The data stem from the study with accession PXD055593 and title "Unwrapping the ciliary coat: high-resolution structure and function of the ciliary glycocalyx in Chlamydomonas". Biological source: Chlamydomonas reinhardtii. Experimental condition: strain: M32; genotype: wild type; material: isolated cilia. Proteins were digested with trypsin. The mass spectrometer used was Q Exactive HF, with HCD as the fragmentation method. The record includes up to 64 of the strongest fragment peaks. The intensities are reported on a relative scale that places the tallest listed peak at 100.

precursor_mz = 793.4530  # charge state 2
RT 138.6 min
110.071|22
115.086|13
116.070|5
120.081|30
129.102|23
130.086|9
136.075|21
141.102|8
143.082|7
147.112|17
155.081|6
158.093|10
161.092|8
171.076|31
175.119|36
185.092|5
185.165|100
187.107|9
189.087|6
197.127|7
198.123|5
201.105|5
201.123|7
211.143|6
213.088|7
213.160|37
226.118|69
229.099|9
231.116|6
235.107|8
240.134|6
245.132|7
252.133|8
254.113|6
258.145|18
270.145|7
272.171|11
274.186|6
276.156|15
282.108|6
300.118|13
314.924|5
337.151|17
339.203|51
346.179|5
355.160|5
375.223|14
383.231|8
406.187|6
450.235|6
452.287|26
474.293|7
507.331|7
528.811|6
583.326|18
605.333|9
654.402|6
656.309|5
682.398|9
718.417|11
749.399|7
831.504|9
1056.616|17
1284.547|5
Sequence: LVSTEPQLLMVVEK
Posterior probability: 99%
Lower-ranked matches: none
Modifications: none
Molecular formula: C71H124N16O22S
Neutral mass: 1584.891 Da
Order not fixed by the main ion series: L1-V2, S3-E5, P6-Q7
Peak annotations:
110.071|22 [?]
115.086|13 [?]
116.070|5 [?]
120.081|30 [?]
129.102|23 [y1-H2O+]
130.086|9 [y1-NH3+]
136.075|21 [?]
141.102|8 [?]
143.082|7 [?]
147.112|17 [y1+]
155.081|6 [?]
158.093|10 [?]
161.092|8 [?]
171.076|31 [?]
175.119|36 [?]
185.092|5 [?]
185.165|100 [a2+]
187.107|9 [?]
189.087|6 [?]
197.127|7 [?]
198.123|5 [?]
201.105|5 [?]
201.123|7 [?]
211.143|6 [?]
213.088|7 [?]
213.160|37 [b2+]
226.118|69 [?]
229.099|9 [?]
231.116|6 [?]
235.107|8 [?]
240.134|6 [?]
245.132|7 [?]
252.133|8 [?]
254.113|6 [?]
258.145|18 [y2-H2O+]
270.145|7 [?]
272.171|11 [?]
274.186|6 [?]
276.156|15 [y2+]
282.108|6 [?]
300.118|13 [?]
314.924|5 [?]
337.151|17 [EPQ-H2O internal]
339.203|51 [PQL internal]
346.179|5 [?]
355.160|5 [EPQ internal]
375.223|14 [y3+]
383.231|8 [b4-H2O+]
406.187|6 [?]
450.235|6 [?]
452.287|26 [PQLL internal]
474.293|7 [y4+]
507.331|7 [?]
528.811|6 [y9++]
583.326|18 [PQLLM internal]
605.333|9 [y5+]
654.402|6 [?]
656.309|5 [?]
682.398|9 [PQLLMV internal]
718.417|11 [y6+]
749.399|7 [?]
831.504|9 [y7+]
1056.616|17 [y9+]
1284.547|5 [?]